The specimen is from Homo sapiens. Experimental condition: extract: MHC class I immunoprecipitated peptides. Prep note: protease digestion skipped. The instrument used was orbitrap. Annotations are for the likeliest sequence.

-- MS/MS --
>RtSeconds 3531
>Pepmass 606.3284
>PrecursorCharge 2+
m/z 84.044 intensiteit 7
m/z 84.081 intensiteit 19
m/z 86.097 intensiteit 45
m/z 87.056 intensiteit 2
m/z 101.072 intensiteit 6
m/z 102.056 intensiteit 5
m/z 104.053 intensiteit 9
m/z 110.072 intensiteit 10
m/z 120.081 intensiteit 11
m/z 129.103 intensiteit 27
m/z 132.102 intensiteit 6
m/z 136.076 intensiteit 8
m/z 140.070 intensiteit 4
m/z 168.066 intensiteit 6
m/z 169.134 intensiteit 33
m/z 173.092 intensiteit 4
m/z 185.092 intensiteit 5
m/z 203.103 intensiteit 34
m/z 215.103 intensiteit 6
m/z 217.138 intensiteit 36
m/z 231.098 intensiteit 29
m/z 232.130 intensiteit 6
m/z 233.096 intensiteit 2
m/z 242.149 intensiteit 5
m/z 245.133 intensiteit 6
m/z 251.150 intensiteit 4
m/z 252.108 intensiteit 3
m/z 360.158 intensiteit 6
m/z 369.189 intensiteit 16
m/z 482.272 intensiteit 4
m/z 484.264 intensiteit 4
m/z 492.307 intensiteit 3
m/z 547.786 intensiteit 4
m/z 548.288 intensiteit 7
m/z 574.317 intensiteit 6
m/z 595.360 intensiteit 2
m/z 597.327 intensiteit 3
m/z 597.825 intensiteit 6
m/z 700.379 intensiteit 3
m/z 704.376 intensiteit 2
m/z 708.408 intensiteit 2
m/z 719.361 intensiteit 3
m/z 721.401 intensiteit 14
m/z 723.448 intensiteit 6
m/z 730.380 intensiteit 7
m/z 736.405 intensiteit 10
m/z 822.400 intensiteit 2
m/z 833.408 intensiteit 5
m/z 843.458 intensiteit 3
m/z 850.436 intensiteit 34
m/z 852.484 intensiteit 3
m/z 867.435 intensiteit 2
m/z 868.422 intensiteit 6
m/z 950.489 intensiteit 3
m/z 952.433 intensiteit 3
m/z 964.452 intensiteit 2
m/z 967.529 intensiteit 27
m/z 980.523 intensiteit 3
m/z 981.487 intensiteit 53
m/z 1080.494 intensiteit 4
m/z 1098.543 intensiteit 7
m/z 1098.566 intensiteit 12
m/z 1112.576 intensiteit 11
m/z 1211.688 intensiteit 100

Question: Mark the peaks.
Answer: 84.044 immonium E-H2O, 84.081 immonium K-NH3, 86.097 immonium L/I, 87.056 immonium N, 102.056 immonium E, 104.053 immonium M, 110.072 immonium H, 215.103 y2-NH3, 217.138 a2, 232.130 y2, 245.133 b2, 360.158 b3, 369.189 y3, 482.272 y4, 484.264 y8++, 547.786 b9++, 595.360 y5, 597.327 p-H2O++, 597.825 p-NH3++, 723.448 y6, 730.380 b6, 843.458 b7, 852.484 y7, 950.489 y8-NH3, 967.529 y8, 980.523 b8, 1098.566 y9

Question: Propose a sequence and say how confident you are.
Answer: LMDEKLLHNV
Match probability: 99%

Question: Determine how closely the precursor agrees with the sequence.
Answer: That is an error of +3.5 ppm, since the calculated m/z is 606.3263.

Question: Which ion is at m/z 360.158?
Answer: The peak at m/z 360.158 comes from b3, that is, the first 3 residues (LMD), charge 1+.

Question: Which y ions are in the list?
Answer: y2, y3, y4, y5, y6, y7, y8 and y9.